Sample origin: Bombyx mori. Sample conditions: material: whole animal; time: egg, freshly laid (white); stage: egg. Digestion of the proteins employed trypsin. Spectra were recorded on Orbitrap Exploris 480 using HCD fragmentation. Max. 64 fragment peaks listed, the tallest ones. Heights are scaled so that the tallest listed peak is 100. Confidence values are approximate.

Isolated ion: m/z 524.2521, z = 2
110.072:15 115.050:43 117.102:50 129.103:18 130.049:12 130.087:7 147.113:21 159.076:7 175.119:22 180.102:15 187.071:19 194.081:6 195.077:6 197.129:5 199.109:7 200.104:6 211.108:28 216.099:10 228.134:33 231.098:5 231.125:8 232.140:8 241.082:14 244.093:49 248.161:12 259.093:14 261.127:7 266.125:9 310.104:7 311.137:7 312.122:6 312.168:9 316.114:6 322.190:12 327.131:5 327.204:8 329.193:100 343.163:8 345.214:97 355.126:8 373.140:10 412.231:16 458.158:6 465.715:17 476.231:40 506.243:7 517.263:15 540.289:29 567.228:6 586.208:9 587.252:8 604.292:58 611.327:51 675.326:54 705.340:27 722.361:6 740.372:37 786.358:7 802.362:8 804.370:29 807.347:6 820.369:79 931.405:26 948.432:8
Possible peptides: {"VQDTSGDPTK": "very high, 99%"}
Modified residues: none | Theoretical neutral mass: 1046.4880 Da | Precursor mass error: +1.6 ppm | Intensity explained: 36% | Bond coverage: 8 of 9 | Measured neutral mass: 1046.490 Da | Order not shown by the fragments: G6-D7
Assigned peaks: 129.103 -> y1-H2O, 130.087 -> y1-NH3, 147.113 -> y1, 211.108 -> b2-NH3, 228.134 -> b2, 248.161 -> y2, 327.204 -> y3-H2O, 343.163 -> b3, 345.214 -> y3, 465.715 -> y9-H2O 2+, 517.263 -> y5, 604.292 -> y6, 705.340 -> y7, 802.362 -> y8-H2O, 820.369 -> y8, 931.405 -> y9-NH3, 948.432 -> y9
Probable co-eluting peptide: GGEEAQM[+15.9949]PGR/2 at m/z 524.23, with 115.050 -> b2, 175.119 -> y1, 232.140 -> y2, 244.093 -> b3, 329.193 -> y3, 476.231 -> y4, 675.326 -> y6, 804.370 -> y7